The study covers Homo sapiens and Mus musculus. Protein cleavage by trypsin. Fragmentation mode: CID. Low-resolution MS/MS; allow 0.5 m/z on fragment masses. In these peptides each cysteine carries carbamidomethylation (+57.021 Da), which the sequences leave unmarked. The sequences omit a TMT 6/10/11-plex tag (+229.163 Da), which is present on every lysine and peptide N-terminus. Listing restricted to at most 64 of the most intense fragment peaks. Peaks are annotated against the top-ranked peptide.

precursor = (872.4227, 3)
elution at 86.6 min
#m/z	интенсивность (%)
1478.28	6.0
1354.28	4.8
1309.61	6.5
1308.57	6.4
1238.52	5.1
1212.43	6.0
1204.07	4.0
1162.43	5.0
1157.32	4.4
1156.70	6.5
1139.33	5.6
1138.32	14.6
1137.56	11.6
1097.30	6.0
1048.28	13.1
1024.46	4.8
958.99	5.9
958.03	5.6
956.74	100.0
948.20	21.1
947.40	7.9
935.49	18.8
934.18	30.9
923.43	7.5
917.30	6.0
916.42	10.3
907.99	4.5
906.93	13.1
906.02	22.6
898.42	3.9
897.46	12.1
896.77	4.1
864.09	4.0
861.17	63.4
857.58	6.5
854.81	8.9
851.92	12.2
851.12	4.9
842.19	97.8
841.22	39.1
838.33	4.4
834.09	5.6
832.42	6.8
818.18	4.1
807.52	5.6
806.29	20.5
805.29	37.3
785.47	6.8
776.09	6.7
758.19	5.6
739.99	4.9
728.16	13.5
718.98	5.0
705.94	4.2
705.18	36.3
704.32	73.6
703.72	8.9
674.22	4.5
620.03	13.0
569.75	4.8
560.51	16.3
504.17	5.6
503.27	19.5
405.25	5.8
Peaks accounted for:
mz,ion
405.25,y(3)
704.32,y(6)
805.29,y(7)
934.18,y(8)
739.99,y(13)^2
503.27,b(3)
923.43,b(7)
1024.46,b(8)
1137.56,b(9)
1238.52,b(10)
620.03,b(10)^2
728.16,b(12)^2
841.22,b(14)^2
906.02,b(15)^2
956.74,b(16)^2
916.42,y(8)-H2O
718.98,b(12)-H2O^2
832.42,b(14)-H2O^2
947.40,b(16)-H2O^2
504.17,b(3) M+1
705.18,y(6) M+1
806.29,y(7) M+1
917.30,y(8)-H2O M+1
Possible peptides:
1. GDTPPPETITDTNLETPSDTER	0.90
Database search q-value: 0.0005
Organism: Mus musculus
Residues whose order the peaks leave open: G1-T3, P4-E7, D11-T12, N13-L14, P17-D19, T20-R22